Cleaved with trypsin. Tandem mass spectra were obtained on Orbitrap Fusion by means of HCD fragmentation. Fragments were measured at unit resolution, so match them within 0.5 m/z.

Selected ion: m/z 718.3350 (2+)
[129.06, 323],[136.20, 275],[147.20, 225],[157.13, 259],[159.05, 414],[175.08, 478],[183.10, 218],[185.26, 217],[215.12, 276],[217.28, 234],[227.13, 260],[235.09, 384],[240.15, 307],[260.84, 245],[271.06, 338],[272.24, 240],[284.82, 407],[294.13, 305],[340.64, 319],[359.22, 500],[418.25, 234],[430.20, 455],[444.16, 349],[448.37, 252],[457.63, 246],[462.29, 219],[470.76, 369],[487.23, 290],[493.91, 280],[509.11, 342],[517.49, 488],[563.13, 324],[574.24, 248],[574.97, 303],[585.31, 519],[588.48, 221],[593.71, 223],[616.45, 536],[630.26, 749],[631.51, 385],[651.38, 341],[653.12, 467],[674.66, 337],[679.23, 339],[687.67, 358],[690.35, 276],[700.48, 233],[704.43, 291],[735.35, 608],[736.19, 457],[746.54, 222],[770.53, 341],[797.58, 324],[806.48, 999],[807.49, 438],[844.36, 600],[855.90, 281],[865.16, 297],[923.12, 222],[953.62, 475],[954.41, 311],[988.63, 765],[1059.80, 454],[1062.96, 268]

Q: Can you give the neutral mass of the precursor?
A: 1434.655 Da, the result of (m/z minus 1.00728) times 2.

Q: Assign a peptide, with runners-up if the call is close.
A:
1. (pyro)-QTVGNFASMSASPR [99%]

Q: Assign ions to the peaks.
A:
y1-H2O: 157.13
y1: 175.08
b3-H2O: 294.13
y3: 359.22
y4: 430.20
b6: 630.26
y7: 735.35
y8: 806.48
y8 13C: 807.49
y9: 953.62

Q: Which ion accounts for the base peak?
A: For m/z 806.48, the assignment is y8: the last 8 residues (ASMSASPR), charge 1+.

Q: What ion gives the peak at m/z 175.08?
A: You are looking at y1 at m/z 175.08, which corresponds to the last residue (R), charge 1+.

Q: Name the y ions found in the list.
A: y1, y3, y4, y7, y8 and y9.

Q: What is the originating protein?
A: Tol-Pal system protein TolB (tolB, A0AAX3WHL1), residues 249 to 262.